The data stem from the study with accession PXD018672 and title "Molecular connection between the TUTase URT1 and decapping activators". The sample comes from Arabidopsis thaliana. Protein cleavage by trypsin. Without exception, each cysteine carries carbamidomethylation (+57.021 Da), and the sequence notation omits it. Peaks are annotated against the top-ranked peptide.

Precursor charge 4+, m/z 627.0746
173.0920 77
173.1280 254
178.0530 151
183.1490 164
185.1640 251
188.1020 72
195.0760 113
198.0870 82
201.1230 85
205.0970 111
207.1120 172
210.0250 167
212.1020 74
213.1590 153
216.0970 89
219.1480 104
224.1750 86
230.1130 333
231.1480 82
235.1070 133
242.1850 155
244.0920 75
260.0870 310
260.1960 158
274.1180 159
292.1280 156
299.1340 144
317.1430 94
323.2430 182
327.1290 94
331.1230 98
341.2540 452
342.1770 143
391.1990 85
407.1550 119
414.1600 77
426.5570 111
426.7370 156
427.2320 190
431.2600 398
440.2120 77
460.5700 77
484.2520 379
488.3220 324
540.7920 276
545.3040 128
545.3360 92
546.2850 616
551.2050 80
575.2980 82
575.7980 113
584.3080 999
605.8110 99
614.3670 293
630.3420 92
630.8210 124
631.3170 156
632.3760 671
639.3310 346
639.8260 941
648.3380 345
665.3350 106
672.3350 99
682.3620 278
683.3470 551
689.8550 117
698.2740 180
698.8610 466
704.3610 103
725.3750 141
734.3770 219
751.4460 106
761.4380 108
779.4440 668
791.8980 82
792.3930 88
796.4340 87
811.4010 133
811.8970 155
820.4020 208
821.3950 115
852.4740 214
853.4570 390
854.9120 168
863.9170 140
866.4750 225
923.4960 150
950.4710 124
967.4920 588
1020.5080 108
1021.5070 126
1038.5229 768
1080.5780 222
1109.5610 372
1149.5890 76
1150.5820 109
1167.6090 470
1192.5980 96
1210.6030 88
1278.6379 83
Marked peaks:
| m/z | ion |
|---|---|
| 260.1960 | y_2 +LK |
| 431.2600 | y_4 +GN |
| 546.2850 | y_5 +N(+0.98) |
| 683.3470 | y_6 +H |
| 342.1770 | y_6 2+ |
| 796.4340 | y_7 +L |
| 853.4570 | y_8 +G |
| 427.2320 | y_8 2+ |
| 967.4920 | y_9 +N |
| 484.2520 | y_9 2+ |
| 1080.5780 | y_10 +L |
| 540.7920 | y_10 2+ |
| 1167.6090 | y_11 +S |
| 584.3080 | y_11 2+ |
| 648.3380 | y_12 2+ +Q |
| 698.8610 | y_13 2+ +T |
| 734.3770 | y_14 2+ +A |
| 791.8980 | y_15 2+ +D |
| 820.4020 | y_16 2+ +G |
| 863.9170 | y_17 2+ +S |
| 242.1850 | b_2 +KL |
| 341.2540 | b_3 +V |
| 488.3220 | b_4 +F |
| 632.3760 | b_6 +GS |
| 779.4440 | b_7 +F |
| 866.4750 | b_8 +S |
| 923.4960 | b_9 +G |
| 1038.5229 | b_10 +D |
| 1109.5610 | b_11 +A |
| 1210.6030 | b_12 +T |
| 605.8110 | b_12 2+ |
| 950.4710 | y_9-NH3 |
| 1149.5890 | y_11-H2O |
| 1150.5820 | y_11-NH3 |
| 575.2980 | y_11-H2O 2+ |
| 575.7980 | y_11-NH3 2+ |
| 1278.6379 | y_12-NH3 |
| 639.3310 | y_12-H2O 2+ |
| 639.8260 | y_12-NH3 2+ |
| 689.8550 | y_13-H2O 2+ |
| 725.3750 | y_14-H2O 2+ |
| 811.4010 | y_16-H2O 2+ |
| 811.8970 | y_16-NH3 2+ |
| 854.9120 | y_17-H2O 2+ |
| 224.1750 | b_2-H2O |
| 323.2430 | b_3-H2O |
| 614.3670 | b_6-H2O |
| 761.4380 | b_7-H2O |
| 1020.5080 | b_10-H2O |
| 1192.5980 | b_12-H2O |
| 751.4460 | a_7 |
| 173.0920 | int(AT) |
| 173.1280 | int(SL-CO) |
| 185.1640 | int(LV-CO) |
| 188.1020 | int(QS-CO) |
| 198.0870 | int(QS-H2O) |
| 201.1230 | int(SL) |
| 205.0970 | int(FG) |
| 207.1120 | int(SF-CO) |
| 212.1020 | int(TQ-H2O) |
| 213.1590 | int(LV) |
| 216.0970 | int(QS) |
| 230.1130 | int(TQ) |
| 235.1070 | int(SF) |
| 244.0920 | int(GDA) |
| 260.0870 | int(SGD) |
| 274.1180 | int(FGS-H2O) |
| 292.1280 | int(FGS) |
| 299.1340 | int(TQS-H2O) |
| 317.1430 | int(TQS) |
| 331.1230 | int(SGDA) |
| 391.1990 | int(VFGS) |
| 407.1550 | int(FSGD) |
| 792.3930 | y_15 2+ isotope |
| 1021.5070 | b_10-H2O isotope |
First choice: KLVFGSFSGDATQSLNGLHN(+0.98)GNLK
Confidence: confident
Other contenders: none found
Modifications: deamidation on N20; Elemental formula: C110H173N31O36; Monoisotopic mass: 2504.2660 Da; Precursor mass error: +1.3 ppm; Share of listed intensity explained: 85%; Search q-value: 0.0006; Observed mass: 2504.269 Da